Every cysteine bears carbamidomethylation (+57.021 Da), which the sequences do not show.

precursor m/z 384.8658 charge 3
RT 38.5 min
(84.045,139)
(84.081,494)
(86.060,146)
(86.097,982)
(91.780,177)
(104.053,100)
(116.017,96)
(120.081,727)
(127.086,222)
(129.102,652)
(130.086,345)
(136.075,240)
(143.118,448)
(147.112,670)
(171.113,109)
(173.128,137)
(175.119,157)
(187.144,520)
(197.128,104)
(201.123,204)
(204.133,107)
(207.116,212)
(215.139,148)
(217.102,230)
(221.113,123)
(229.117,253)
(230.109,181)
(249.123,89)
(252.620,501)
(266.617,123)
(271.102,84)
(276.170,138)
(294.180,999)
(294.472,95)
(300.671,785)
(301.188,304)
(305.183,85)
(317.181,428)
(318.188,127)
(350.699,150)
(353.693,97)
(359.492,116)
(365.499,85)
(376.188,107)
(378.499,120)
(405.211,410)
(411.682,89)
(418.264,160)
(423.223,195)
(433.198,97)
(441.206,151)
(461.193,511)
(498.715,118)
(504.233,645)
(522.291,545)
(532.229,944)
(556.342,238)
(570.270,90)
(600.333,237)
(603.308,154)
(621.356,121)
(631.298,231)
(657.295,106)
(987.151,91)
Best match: SRGCAVVEFK (99%)
Error: -0.1 ppm
Bonds covered: 6 of 9
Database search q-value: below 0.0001
Organism: Mus musculus
Neutral mass: 1151.576 Da
Order not shown by the fragments: S1-C4
Assigned peaks: {"y1": 147.112, "y2": 294.180, "y3": 423.223, "y4": 522.291, "y5": 621.356, "b4": 461.193, "b5": 532.229, "b5²⁺": 266.617, "b6": 631.298, "y1-H2O": 129.102, "y1-NH3": 130.086, "y2-H2O": 276.170, "y3-H2O": 405.211, "a4": 433.198, "a5": 504.233, "int VEF": 376.188, "imm(E-H2O)": 84.045, "imm(K-NH3)": 84.081, "imm(F)": 120.081}

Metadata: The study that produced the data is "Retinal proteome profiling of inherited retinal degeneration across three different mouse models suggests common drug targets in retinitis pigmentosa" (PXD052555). Sample: Mus musculus. Retinal proteomes of inherited retinal degeneration mouse models were compared with age- and sex-matched wild-type mice to find shared disease pathways and possible drug targets in retinitis pigmentosa. This set holds the rd10 cohort reared in darkness to postnatal day 28, then moved to cyclic light and sampled at postnatal day 38, with 6 rd10 and 6 wild-type retinas analysed by data-dependent acquisition. Conditions of this sample: material: retina; genotype: Pde6b rd10 homozygous; health: retinitis pigmentosa model; time: postnatal day 38; setting: dark rearing to postnatal day 28, then cyclic light rearing for 9 days; sex: male. Proteins were proteolysed with trypsin. Precursors were fragmented using HCD; instrument: Q Exactive.